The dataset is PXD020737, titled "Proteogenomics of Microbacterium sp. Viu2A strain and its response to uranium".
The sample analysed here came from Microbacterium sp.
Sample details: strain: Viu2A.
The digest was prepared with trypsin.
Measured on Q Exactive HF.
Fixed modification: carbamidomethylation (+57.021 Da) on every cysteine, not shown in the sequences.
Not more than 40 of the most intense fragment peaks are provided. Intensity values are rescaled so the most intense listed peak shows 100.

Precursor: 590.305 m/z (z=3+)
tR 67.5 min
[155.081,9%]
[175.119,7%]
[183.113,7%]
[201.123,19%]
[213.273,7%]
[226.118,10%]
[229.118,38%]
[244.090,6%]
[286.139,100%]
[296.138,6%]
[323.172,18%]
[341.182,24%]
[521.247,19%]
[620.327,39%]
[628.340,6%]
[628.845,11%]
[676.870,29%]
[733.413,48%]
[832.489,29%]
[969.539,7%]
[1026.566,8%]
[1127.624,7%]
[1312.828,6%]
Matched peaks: 175.119: y1 +R, 620.327: y6, 733.413: y7 +L, 832.489: y8 +V, 969.539: y9 +H, 1026.566: y10 +G, 1127.624: y11 +T, 628.340: y13^2 +GA, 676.870: y14^2 +P, 229.118: b2 +ID, 286.139: b3 +G, 201.123: a2, 155.081: internal-PG, 226.118: internal-PGA, 521.247: internal-PGATGH
Peptide candidates:
- IDGMPGATGHVLSTSLGR (0.99)
Modifications: none; Molecular formula: C74H125N23O25S; Calculated monoisotopic mass: 1767.8938 Da; Explained intensity: 82%; Cleavages seen: 11 of 17; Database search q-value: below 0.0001; Measured neutral mass: 1767.893 Da